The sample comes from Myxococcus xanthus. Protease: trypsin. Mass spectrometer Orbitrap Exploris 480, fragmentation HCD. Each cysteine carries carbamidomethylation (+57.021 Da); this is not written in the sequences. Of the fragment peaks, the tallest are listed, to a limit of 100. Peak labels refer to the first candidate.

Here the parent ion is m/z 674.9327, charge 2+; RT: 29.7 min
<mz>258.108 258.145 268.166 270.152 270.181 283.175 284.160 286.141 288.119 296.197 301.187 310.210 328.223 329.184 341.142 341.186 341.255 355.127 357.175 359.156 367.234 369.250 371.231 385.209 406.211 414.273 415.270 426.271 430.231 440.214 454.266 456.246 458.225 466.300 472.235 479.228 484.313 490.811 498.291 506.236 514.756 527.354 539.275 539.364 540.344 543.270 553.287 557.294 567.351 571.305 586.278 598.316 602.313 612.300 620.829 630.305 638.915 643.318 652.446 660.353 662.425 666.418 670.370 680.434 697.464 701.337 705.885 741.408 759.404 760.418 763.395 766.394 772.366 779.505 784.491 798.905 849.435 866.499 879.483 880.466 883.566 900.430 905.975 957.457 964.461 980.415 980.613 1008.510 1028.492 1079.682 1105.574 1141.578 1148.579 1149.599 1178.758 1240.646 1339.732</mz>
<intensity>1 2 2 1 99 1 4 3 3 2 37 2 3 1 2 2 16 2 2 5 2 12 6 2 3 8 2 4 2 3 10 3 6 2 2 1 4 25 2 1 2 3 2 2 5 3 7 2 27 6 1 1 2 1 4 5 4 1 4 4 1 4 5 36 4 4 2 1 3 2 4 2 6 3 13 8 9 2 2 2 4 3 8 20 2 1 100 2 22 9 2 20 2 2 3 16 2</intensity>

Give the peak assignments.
{"y3 +PGK": 301.187, "y4 +I": 414.273, "y5 +I": 527.354, "y7 +GI": 697.464, "y8 +S": 784.491, "y9 +V": 883.566, "y10 +P": 980.613, "y10^2": 490.811, "y11 +V": 1079.682, "y11^2": 540.344, "y12 +V": 1178.758, "b3 +VAV": 270.181, "b4 +V": 369.250, "b5 +P": 466.300, "y3-18": 283.175, "y3-17": 284.160, "y7-17": 680.434, "a4": 341.255, "p-17^2": 666.418, "int. SGI": 258.145, "int. IPG": 268.166, "int. VVP": 296.197, "int. AVVP": 367.234, "int. SGII": 371.231, "int. PVSGI": 454.266, "int. PVSGII": 567.351}

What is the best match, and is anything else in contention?
1. VAVVPVSGIIIPGK (secure, 99%)
Looks chimeric with: TLLTADAVVIAGQAASHCVK, charge 3, m/z 675.70; its peaks: b3 328.223, y3 406.211, y4 543.270, y5 630.305, y6 701.337, y8 900.430, y9 957.457, y10 1028.492, y11 1141.578, y12 1240.646